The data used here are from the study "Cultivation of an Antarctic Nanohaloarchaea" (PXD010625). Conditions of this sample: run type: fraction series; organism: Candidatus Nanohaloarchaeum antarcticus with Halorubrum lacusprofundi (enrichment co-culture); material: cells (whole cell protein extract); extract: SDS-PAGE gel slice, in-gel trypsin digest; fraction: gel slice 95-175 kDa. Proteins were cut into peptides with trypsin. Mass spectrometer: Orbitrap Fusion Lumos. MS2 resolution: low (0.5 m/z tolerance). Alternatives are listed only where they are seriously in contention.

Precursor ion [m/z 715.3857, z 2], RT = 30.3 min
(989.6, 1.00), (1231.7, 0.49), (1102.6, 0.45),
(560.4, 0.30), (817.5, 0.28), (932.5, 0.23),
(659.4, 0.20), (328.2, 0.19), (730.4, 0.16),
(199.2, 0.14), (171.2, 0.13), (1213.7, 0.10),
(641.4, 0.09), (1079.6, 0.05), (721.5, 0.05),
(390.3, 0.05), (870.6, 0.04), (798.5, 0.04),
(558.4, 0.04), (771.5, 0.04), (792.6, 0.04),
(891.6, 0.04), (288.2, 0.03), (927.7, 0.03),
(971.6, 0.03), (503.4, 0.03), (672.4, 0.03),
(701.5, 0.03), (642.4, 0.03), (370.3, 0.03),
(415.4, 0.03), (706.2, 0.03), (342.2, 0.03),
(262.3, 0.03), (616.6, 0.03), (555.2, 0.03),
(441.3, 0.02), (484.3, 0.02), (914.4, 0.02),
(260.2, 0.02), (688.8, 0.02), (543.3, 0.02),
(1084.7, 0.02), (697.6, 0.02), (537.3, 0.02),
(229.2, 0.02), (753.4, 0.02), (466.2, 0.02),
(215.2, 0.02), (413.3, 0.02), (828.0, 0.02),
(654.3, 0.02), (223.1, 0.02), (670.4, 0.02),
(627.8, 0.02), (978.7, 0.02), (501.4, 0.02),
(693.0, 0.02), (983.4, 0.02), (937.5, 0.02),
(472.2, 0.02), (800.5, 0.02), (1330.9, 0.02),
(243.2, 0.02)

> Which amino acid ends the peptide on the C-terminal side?
Arginine, R.

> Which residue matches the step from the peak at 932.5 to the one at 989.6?
gap=57.1; residue=glycine (G); residue mass=57.0

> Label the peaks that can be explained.
ion	m/z
a(2)	171.2
b(2)	199.2
y(2)	262.3
b(3)	328.2
y(3)	390.3
a(4)	413.3
b(4)	441.3
y(4)	503.4
y(5)-NH3	543.3
y(5)	560.4
y(6)-H2O	641.4
y(6)	659.4
a(7)	672.4
y(7)	730.4
b(8)-H2O	753.4
b(8)	771.5
y(8)-NH3	800.5
y(8)	817.5
b(9)	870.6
b(10)	927.7
y(9)	932.5
y(10)-H2O	971.6
y(10)	989.6
y(11)-H2O	1084.7
y(11)	1102.6
y(12)-H2O	1213.7
y(12)	1231.7

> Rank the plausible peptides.
#1 VVELGDSAVGLQSR | 99%

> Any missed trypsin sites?
None were missed.

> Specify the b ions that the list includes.
b2, b3, b4, b8, b9 and b10.

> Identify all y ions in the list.
y2, y3, y4, y5, y6, y7, y8, y9, y10, y11 and y12.